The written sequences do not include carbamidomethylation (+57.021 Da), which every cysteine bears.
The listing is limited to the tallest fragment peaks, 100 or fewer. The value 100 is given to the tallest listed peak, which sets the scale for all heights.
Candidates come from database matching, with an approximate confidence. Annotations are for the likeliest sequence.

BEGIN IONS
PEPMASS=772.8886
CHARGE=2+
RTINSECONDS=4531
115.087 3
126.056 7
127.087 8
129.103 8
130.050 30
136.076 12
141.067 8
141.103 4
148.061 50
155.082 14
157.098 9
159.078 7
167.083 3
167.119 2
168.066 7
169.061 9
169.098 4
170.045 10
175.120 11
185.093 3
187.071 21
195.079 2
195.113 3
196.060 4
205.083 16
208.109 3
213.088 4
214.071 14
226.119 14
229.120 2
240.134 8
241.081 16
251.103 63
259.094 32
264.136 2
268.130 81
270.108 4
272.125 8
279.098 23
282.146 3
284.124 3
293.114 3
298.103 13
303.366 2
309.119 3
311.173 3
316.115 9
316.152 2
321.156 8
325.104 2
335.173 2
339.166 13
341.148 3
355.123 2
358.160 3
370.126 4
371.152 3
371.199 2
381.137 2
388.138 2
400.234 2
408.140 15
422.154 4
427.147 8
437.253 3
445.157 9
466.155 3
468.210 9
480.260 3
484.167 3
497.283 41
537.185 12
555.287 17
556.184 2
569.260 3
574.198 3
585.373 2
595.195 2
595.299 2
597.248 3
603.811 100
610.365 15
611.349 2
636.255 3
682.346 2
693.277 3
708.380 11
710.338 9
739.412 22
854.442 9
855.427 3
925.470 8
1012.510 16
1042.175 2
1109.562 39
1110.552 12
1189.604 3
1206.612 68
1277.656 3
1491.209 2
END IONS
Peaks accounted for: 175.120 y1 +R; 400.234 y4 +GPA; 497.283 y5 +P; 610.365 y6 +L; 739.412 y7 +E; 854.442 y8 +D; 925.470 y9 +A; 1012.510 y10 +S; 1109.562 y11 +P; 555.287 y11^2; 1206.612 y12 +P; 603.811 y12^2; 1277.656 y13 +A; 268.130 b3 +(ac)-AGP; 339.166 b4 +A; 480.260 y5-NH3; 1189.604 y12-NH3; 595.299 y12-NH3^2; 321.156 b4-H2O; 240.134 a3; 311.173 a4; 127.087 int GP-CO; 141.067 int SA-H2O; 141.103 int PA-CO; 155.082 int GP; 157.098 int PS-CO; 159.078 int SA; 167.083 int PS-H2O; 167.119 int PP-CO; 169.098 int PA; 185.093 int PS; 187.071 int AD; 195.113 int PP; 226.119 int GPA; 264.136 int PPS-H2O; 282.146 int PPS; 298.103 int ADE-H2O; 316.115 int ADE; 358.160 int DEL; 468.210 int PPSAD
ID: (ac)-AGPAPPSADELPGPAR, secure, 99%
Modifications: acetylation on the N-terminus | Elemental formula: C67H105N19O23 | Bonds covered: 11 of 15 | Taxon: Felis catus | Precursor neutral mass: 1543.763 Da

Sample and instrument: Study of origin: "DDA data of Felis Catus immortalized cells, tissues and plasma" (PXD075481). The material is from Felis catus. Conditions of this sample: material: brain tissue; health: healthy. Digested with trypsin. Mass spectrometer Q Exactive HF, fragmentation HCD.